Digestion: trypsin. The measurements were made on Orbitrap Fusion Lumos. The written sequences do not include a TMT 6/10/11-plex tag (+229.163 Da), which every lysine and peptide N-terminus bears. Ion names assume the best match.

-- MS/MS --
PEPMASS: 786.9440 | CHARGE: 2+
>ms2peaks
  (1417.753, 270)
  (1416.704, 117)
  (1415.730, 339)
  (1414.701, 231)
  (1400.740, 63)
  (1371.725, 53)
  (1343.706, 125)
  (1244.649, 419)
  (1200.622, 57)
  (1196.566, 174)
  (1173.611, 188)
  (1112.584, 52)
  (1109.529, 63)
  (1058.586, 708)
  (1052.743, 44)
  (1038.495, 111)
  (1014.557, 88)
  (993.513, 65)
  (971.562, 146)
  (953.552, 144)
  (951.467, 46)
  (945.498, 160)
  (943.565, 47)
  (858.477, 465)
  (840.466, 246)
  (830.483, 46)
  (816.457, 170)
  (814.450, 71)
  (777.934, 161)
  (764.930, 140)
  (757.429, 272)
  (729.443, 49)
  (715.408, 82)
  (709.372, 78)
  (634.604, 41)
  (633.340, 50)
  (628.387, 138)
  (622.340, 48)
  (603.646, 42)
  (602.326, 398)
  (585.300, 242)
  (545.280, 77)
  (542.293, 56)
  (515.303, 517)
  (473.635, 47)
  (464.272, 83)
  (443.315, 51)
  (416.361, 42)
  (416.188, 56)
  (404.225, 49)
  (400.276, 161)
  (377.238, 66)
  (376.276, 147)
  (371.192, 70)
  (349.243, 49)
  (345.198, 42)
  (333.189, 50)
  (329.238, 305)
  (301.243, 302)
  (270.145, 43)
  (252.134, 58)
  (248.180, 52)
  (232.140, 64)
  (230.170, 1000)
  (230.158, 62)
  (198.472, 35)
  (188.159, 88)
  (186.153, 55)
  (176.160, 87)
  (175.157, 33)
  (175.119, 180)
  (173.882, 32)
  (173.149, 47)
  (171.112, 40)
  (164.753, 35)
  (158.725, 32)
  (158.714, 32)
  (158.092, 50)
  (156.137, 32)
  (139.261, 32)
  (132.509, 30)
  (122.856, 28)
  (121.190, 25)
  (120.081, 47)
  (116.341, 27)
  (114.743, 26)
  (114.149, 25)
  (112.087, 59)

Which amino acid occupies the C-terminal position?
It is arginine (R).

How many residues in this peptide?
Residue count: 13.

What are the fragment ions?
175.119 = y1+ +R; 232.140 = y2+ +G; 333.189 = y3+ +T; 404.225 = y4+ +A; 602.326 = y6+ +PT; 715.408 = y7+ +I; 816.457 = y8+ +T; 945.498 = y9+ +E; 1058.586 = y10+ +L; 1173.611 = y11+ +D; 1244.649 = y12+ +A; 329.238 = b1+ +V; 400.276 = b2+ +A; 515.303 = b3+ +D; 628.387 = b4+ +L; 757.429 = b5+ +E; 858.477 = b6+ +T; 971.562 = b7+ +I; 158.092 = y1-NH3+; 585.300 = y6-NH3+; 840.466 = b6-H2O+; 953.552 = b7-H2O+; 301.243 = a1+; 830.483 = a6+; 943.565 = a7+; 777.934 = precursor-H2O++; 252.134 = internal PTA-H2O; 270.145 = internal PTA; 371.192 = internal PTAT; 112.087 = immonium R-NH3; 230.170 = intact tag

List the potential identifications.
VADLETIPTATGR [firm, 99%]

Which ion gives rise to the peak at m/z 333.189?
That's y3+ at m/z 333.189, in other words the last 3 residues (TGR), charge 1+.

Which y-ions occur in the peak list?
y1, y2, y3, y4, y6, y7, y8, y9, y10, y11 and y12.

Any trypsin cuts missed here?
There are none.

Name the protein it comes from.
Delta(14)-sterol reductase TM7SF2 (TM7SF2, A0A8I3PWN0), residues 429 to 441; the same sequence is also encoded elsewhere (other genes: 1).